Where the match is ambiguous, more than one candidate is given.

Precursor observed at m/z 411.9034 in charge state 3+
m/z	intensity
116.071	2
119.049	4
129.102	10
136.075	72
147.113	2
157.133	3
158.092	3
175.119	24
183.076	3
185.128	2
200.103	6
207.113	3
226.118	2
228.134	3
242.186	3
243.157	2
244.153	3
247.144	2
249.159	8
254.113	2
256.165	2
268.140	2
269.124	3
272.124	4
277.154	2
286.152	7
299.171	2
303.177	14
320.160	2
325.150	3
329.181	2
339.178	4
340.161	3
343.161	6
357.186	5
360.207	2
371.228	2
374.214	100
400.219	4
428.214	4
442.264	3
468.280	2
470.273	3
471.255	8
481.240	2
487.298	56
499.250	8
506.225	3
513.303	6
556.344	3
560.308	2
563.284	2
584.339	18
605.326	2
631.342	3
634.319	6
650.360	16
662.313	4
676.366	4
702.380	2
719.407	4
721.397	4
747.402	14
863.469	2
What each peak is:
- y(1), 175.119
- y(2), 303.177
- y(3), 374.214
- y(4), 487.298
- y(4)(2+), 244.153
- y(5), 650.360
- y(6), 721.397
- y(8), 863.469
- b(2), 242.186
- b(3), 371.228
- b(4), 442.264
- b(5), 513.303
- b(6), 584.339
- b(7), 747.402
- y(1)-NH3, 158.092
- y(2)-NH3, 286.152
- y(3)-NH3, 357.186
- y(4)-NH3, 470.273
- a(6), 556.344
- a(7), 719.407
- int. IA-CO, 157.133
- int. IA, 185.128
- int. AQ, 200.103
- int. YI-CO, 249.159
- int. EAA-H2O, 254.113
- int. EAA, 272.124
- int. YI, 277.154
- int. KEA, 329.181
- int. EAAA, 343.161
- int. KEAA, 400.219
- Imm-Y, 136.075
ID: IKEAAAYIAQR [almost certain, 99%]
Elemental formula: C55H92N16O16 | Precursor mass error: +0.5 ppm | Explained intensity: 79% | Backbone bonds with an ion: 9 of 10

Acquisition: Material from Homo sapiens was analysed. Experimental condition: material: right atrium biopsy; clinical group: mitral valve regurgitation; fraction: 7. Digested with trypsin. The mass spectrometer used was Q Exactive, with HCD as the fragmentation method.